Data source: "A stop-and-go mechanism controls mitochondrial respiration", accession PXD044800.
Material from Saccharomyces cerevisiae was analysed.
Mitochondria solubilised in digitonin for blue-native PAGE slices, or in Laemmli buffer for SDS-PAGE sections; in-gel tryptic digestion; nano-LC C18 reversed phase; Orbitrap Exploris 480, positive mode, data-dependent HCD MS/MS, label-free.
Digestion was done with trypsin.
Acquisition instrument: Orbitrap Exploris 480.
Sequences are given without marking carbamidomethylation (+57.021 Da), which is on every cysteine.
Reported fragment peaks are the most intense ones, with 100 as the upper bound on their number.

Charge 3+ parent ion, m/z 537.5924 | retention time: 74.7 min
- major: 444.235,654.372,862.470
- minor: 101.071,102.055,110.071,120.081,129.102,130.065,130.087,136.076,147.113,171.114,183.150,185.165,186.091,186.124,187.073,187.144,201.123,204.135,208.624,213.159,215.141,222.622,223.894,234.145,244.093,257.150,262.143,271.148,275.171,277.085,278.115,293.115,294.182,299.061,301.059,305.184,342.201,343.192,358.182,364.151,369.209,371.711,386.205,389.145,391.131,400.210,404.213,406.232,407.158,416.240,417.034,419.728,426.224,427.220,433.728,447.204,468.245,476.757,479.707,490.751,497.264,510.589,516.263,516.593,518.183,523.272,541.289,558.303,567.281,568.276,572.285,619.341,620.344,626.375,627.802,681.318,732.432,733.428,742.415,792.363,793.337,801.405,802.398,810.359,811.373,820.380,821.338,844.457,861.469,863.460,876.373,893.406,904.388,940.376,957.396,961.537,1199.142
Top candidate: RWTPIM(ox)ENYEAGK - high, 99%
Modified residues: oxidation on M6 | Chemical formula: C71H107N19O22S | Mass error: -0.3 ppm | Share of listed intensity explained: 58% | Protein match: Alanine--glyoxylate aminotransferase 1 (AGX1, P43567) | Residues: 240-252 | Residues the ladder does not order: R1-W2
Peak assignments: 102.055 is Imm-E | 129.102 is y1-H2O | 130.087 is y1-NH3 | 136.076 is Imm-Y | 147.113 is y1 | 186.124 is y2-H2O | 204.135 is y2 | 222.622 is b3++ | 244.093 is int EN | 262.143 is b4-H2O++ | 271.148 is b4++ | 275.171 is y3 | 277.085 is int M(ox)E | 278.115 is int NY | 293.115 is int YE | 343.192 is b2 | 358.182 is int PIM(ox) | 364.151 is int YEA | 386.205 is y4-H2O | 389.145 is int ENY-H2O | 391.131 is int M(ox)EN | 404.213 is y4 | 407.158 is int ENY | 416.240 is a3 | 426.224 is b3-H2O | 444.235 is b3 | 516.263 is prec-CH4SO+++ | 523.272 is b4-H2O | 541.289 is b4 | 567.281 is y5 | 626.375 is a5 | 654.372 is b5 | 681.318 is y6 | 792.363 is y7-H2O | 793.337 is y7-NH3 | 801.405 is b6 | 810.359 is y7 | 893.406 is y8-CH4SO | 940.376 is y8-NH3 | 957.396 is y8